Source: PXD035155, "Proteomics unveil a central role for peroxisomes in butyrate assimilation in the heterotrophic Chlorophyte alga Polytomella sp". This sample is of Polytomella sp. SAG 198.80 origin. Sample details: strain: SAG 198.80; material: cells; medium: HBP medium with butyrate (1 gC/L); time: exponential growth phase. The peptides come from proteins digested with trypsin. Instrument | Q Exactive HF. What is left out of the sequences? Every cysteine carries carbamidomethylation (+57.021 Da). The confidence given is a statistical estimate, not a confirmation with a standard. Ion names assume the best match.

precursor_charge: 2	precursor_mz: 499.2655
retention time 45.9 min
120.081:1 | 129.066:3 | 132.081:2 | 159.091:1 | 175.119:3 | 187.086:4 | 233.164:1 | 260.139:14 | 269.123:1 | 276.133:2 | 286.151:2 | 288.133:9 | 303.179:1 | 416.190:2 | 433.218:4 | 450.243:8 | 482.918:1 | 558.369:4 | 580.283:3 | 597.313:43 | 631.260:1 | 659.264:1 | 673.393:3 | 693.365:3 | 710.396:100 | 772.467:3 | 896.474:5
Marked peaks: y1+ (175.119), y2+ (303.179), y3+ (450.243), y4+ (597.313), y5+ (710.396), y6+ (896.474), b2+ (288.133), y2-NH3+ (286.151), y3-NH3+ (433.218), y4-NH3+ (580.283), y5-NH3+ (693.365), a2+ (260.139), internal FQ (276.133), Imm-F (120.081), Imm-W (159.091)
Rank 1: TWLFFQR - confident
Modified residues: none | Molecular formula: C50H68N12O10 | Theoretical neutral mass: 996.5181 Da | Precursor mass error: -1.7 ppm | Bond coverage: 6 of 6 | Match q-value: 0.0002 | Observed mass: 996.516 Da | Residues whose order the peaks leave open: none